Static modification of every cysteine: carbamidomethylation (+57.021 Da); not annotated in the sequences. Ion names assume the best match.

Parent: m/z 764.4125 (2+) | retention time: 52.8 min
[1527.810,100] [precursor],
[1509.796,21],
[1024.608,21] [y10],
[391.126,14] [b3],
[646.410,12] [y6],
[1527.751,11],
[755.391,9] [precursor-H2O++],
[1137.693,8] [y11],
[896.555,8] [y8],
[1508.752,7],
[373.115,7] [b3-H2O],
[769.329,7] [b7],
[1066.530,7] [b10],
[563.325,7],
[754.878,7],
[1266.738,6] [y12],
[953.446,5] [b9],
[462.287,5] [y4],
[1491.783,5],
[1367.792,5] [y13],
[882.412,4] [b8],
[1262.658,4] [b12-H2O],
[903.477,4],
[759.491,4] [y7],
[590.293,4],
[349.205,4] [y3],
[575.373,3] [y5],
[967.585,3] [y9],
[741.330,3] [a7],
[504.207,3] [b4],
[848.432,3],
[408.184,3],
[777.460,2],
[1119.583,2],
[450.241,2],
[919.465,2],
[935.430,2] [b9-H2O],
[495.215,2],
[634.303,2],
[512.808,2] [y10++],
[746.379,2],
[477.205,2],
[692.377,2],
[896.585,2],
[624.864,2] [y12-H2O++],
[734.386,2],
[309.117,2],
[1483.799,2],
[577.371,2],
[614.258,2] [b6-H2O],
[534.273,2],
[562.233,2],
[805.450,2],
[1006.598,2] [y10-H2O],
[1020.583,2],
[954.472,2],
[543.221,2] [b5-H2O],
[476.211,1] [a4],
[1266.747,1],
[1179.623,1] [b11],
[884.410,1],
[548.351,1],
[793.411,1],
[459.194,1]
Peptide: CTEIGAHLAILTTK - near certain
Modifications: only the fixed ones; Molecular formula: C66H114N18O21S; Precursor mass error: -1.5 ppm; Intensity explained: 69%; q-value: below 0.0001; Source protein: C-type lectin domain-containing protein (LOC116049739, A0A8D0AH57); Residues whose order the peaks leave open: T12-K14

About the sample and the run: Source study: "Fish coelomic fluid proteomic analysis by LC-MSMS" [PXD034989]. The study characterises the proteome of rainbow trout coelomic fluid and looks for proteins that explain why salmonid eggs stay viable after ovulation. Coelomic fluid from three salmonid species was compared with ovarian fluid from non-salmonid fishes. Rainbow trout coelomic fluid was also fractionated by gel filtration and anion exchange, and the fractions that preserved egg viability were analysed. Peptides were generated by digestion with trypsin. What were the spectra measured on? timsTOF Pro.